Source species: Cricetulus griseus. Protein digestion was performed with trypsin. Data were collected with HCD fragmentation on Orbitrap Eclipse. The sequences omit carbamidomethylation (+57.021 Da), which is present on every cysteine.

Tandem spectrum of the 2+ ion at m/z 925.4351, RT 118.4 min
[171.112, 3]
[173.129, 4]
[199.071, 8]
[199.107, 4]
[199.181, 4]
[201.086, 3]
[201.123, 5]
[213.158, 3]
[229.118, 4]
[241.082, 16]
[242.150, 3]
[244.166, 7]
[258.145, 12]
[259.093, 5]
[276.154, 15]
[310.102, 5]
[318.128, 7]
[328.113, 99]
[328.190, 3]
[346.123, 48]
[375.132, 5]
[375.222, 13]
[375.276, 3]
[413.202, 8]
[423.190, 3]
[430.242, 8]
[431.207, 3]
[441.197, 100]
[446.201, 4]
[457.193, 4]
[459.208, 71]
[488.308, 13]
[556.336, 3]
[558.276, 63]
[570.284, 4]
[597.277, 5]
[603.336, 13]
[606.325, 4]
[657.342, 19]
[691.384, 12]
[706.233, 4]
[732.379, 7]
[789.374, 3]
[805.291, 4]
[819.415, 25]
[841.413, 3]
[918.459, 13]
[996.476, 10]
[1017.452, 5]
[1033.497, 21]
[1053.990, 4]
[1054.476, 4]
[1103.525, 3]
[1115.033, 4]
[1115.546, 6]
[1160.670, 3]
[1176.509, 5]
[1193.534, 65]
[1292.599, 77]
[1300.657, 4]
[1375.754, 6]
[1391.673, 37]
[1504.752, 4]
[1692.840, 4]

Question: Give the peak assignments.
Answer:
441.197 b4-H2O+
328.113 b3-H2O+
1292.599 y11+
459.208 b4+
1193.534 y10+
558.276 b5+
346.123 b3+
1391.673 y12+
819.415 y7+
1033.497 y9+
657.342 b6+
241.082 b2-H2O+
276.154 y2+
603.336 y5+
488.308 y4+
375.222 y3+
258.145 y2-H2O+
318.128 a3+
732.379 y6+
259.093 b2+
597.277 y10++
375.132 int VCD
1176.509 y10-NH3+
201.123 int SL
173.129 int SL-CO
1504.752 y13+
229.118 int DL
213.158 int LV

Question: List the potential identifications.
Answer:
- [Acetyl]-SESLVVCDVSEDLVEK: 99%

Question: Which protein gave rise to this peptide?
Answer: Glia maturation factor (Gmfb, A0A9J7J577), residues 2 to 17 (other genes whose proteins hold it: 2).

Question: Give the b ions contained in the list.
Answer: b2, b3, b4, b5 and b6.

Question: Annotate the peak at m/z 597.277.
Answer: m/z 597.277: y10++, the last 10 residues (CDVSEDLVEK), charge 2+.

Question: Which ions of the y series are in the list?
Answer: y2, y3, y4, y5, y6, y7, y9, y10, y11, y12 and y13.